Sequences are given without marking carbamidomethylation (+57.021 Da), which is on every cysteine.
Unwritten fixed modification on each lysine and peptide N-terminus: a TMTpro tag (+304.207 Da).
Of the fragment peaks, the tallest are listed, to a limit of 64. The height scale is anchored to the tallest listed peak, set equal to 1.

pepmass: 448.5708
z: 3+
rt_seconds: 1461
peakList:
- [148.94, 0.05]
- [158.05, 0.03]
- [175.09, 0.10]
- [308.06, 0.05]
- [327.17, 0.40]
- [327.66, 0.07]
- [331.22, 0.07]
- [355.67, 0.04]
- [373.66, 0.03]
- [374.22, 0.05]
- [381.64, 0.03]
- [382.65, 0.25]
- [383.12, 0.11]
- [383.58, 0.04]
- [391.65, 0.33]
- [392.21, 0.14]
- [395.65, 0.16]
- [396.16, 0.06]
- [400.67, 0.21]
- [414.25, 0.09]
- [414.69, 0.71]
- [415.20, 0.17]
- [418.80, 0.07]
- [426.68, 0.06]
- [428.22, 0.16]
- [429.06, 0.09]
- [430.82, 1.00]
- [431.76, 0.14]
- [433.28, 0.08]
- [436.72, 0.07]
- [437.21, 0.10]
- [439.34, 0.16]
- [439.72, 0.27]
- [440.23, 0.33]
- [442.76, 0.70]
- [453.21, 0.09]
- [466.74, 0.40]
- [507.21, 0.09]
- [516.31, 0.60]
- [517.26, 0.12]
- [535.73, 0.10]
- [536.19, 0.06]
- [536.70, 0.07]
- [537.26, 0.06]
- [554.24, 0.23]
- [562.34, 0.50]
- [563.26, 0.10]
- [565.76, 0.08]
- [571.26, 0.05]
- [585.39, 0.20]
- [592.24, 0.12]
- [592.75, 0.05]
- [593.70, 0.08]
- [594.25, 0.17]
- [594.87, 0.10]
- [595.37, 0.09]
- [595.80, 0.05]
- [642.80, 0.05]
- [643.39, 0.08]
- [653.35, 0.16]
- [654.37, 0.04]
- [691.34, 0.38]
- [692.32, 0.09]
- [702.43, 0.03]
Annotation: 175.09 = y1 +R, 331.22 = y3 +GV, 516.31 = y5 +AN, 653.35 = y6 +H, 327.17 = y6++, 391.65 = y7++ +E, 433.28 = b1 +Q, 562.34 = b2 +E, 691.34 = b3 +E, 414.69 = b4++ +H, 507.21 = b6++ +AN, 535.73 = b7++ +G, 585.39 = b8++ +V, 158.05 = y1-NH3, 442.76 = prec-H2O+++, 517.26 = y5 M+1, 563.26 = b2 M+1, 654.37 = y6 M+1, 692.32 = b3 M+1
Candidate sequences:
1. QEEHANGVR [99%]
Modifications: only the fixed ones
Chemical formula: C49[13C]7H91N17[15N]2O19
Precursor error: -0.6 ppm
Intensity explained: 45%
Bond coverage: 7 of 8
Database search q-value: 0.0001
Protein match: L-fuco-beta-pyranose dehydrogenase (KY5_5650, A0A291QGI6)
Residues: 160-168
Organism: Streptomyces formicae
Neutral mass: 1342.691 Da
Residues whose order the peaks leave open: A5-N6

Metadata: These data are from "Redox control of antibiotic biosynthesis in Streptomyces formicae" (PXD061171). Sample from Streptomyces formicae. Protein digestion was performed with trypsin. MS2 spectra: CID, acquired on Orbitrap Eclipse. Fragment masses are of low resolution, good to about 0.5 m/z.